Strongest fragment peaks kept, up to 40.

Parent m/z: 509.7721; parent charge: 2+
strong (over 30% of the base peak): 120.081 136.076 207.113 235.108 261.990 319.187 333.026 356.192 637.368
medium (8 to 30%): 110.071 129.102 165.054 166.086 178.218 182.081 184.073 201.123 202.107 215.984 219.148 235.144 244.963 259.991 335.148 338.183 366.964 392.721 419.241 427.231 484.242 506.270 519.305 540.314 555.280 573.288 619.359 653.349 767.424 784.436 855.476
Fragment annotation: y3 (356.192); y4 (427.231); y5 (540.314); y6 (637.368); y6 2+ (319.187); y7 (784.436); y7 2+ (392.721); y8 (855.476); b2 (235.108); y2-H2O (201.123); y3-H2O (338.183); y6-H2O (619.359); a2 (207.113); int(PLAH) (419.241); int(PLAHS) (506.270); immonium H (110.071); immonium F (120.081); immonium Y (136.076)
Proposed peptide: YAFPLAHSL
Assignment confidence: 0.99
PTMs: none; Molecular formula: C50H71N11O12; Monoisotopic mass: 1017.5284 Da; Mass error: +1.3 ppm; Protein's organism: Homo sapiens; Order not shown by the fragments: H7-L9

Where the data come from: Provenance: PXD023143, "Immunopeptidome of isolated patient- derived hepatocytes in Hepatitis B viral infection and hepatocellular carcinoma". Sample organism: Homo sapiens. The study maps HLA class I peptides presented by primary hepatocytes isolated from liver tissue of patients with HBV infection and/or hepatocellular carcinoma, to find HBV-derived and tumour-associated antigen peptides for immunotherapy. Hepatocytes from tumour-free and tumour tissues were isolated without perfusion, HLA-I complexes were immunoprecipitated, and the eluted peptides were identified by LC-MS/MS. Sample details: extract: HLA-I bound peptides (immunoprecipitation). Proteolytic digestion was not part of the sample preparation. The spectra come from Orbitrap Fusion Lumos, and fragmentation was by HCD.